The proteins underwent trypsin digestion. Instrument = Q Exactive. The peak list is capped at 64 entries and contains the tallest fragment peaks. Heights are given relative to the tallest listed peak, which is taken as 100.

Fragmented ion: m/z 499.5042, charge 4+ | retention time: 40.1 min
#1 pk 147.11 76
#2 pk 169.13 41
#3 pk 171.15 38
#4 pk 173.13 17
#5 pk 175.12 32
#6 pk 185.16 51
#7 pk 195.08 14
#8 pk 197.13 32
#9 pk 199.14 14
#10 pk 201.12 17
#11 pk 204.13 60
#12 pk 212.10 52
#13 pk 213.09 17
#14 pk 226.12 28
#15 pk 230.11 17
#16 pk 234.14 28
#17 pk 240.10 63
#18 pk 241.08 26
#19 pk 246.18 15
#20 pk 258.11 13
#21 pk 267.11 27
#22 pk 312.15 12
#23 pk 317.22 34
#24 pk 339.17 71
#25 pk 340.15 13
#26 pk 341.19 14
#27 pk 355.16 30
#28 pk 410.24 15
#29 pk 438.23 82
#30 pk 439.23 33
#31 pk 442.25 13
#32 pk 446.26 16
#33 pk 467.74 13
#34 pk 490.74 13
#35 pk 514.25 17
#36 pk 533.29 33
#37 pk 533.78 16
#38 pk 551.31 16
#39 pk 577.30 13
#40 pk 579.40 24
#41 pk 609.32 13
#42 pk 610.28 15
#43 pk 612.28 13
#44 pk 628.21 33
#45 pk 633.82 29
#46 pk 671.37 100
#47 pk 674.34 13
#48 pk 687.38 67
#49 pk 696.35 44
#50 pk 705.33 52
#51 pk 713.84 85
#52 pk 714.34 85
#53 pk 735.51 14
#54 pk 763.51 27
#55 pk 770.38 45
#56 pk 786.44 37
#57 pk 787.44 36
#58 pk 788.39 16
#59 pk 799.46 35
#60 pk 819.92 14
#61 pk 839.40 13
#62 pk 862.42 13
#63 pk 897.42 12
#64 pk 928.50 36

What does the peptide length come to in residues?
17 residues.

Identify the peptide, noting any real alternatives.
QEVVIC(+57.02)NSHEKPQELGK
How sure: 99%

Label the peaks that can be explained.
147.11 [y1] | 171.15 [internal VV-CO] | 199.14 [internal VV] | 204.13 [y2] | 226.12 [internal PQ] | 230.11 [a2] | 240.10 [b2-H2O] | 241.08 [b2-NH3] | 258.11 [b2] | 267.11 [internal HE] | 317.22 [y3] | 339.17 [b3-H2O] | 340.15 [b3-NH3] | 355.16 [internal PQE] | 438.23 [b4-H2O] | 446.26 [y4] | 533.29 [y9 2+] | 551.31 [b5-H2O] | 633.82 [y11 2+] | 671.37 [y6] | 705.33 [y12-NH3 2+] | 713.84 [y12 2+] | 714.34 [y12 2+ iso1] | 770.38 [y13 2+] | 799.46 [y7] | 819.92 [y14 2+] | 928.50 [y8]

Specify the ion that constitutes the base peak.
Peak at m/z 671.37, assigned y6: the last 6 residues (PQELGK), charge 1+.

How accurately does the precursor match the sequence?
Expected m/z 499.5046; deviation -0.7 ppm.

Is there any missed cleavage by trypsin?
No site was missed.